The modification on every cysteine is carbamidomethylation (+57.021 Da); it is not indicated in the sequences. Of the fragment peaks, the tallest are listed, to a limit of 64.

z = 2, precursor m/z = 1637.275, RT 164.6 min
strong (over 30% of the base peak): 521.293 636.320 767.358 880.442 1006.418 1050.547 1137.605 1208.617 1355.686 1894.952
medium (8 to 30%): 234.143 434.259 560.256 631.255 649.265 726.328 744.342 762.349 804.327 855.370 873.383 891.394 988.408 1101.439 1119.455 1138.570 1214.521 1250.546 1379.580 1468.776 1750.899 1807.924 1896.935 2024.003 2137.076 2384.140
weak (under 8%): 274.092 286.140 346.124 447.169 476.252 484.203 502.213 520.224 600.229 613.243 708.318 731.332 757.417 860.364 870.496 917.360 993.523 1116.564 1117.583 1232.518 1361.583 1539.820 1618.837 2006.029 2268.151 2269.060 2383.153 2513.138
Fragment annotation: 234.143 (y(2)) | 434.259 (y(4)) | 521.293 (y(5)) | 636.320 (y(6)) | 767.358 (y(7)) | 880.442 (y(8)) | 993.523 (y(9)) | 1050.547 (y(10)) | 1208.617 (y(12)) | 1355.686 (y(13)) | 1468.776 (y(14)) | 1539.820 (y(15)) | 1750.899 (y(17)) | 1807.924 (y(18)) | 1894.952 (y(19)) | 2024.003 (y(20)) | 2137.076 (y(21)) | 2383.153 (y(23)) | 520.224 (b(5)) | 649.265 (b(6)) | 762.349 (b(7)) | 891.394 (b(8)) | 1006.418 (b(9)) | 1250.546 (b(11)) | 1379.580 (b(12)) | 1618.837 (y(16)-H2O) | 286.140 (b(3)-H2O) | 502.213 (b(5)-H2O) | 631.255 (b(6)-H2O) | 744.342 (b(7)-H2O) | 873.383 (b(8)-H2O) | 988.408 (b(9)-H2O) | 1119.455 (b(10)-H2O) | 1361.583 (b(12)-H2O) | 346.124 (int. SEE) | 447.169 (int. TSEE) | 2384.140 (y(23) isotope)
Sequence: TTTSEELEDMLESGNPAIFASGIIMDSSISK
P(correct): 99%
Elemental formula: C138H225N33O54S2
Calculated mass: 3272.5316 Da
From protein: Syntaxin-1A (Stx1a, O35526)
Residues: 159-189
Observed mass: 3272.535 Da

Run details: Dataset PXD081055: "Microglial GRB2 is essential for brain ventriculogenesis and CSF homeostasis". The sample was obtained from Mus musculus. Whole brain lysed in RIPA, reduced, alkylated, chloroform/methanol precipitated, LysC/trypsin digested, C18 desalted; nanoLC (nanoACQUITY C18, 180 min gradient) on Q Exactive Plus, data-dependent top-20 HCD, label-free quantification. Sample details: material: whole brain; genotype: microglia-specific Grb2 knockout (Cx3cr1-Cre Grb2 fl/fl); health: hydrocephalus. Proteolytic enzyme: trypsin. Instrument = Q Exactive Plus; fragmentation = HCD.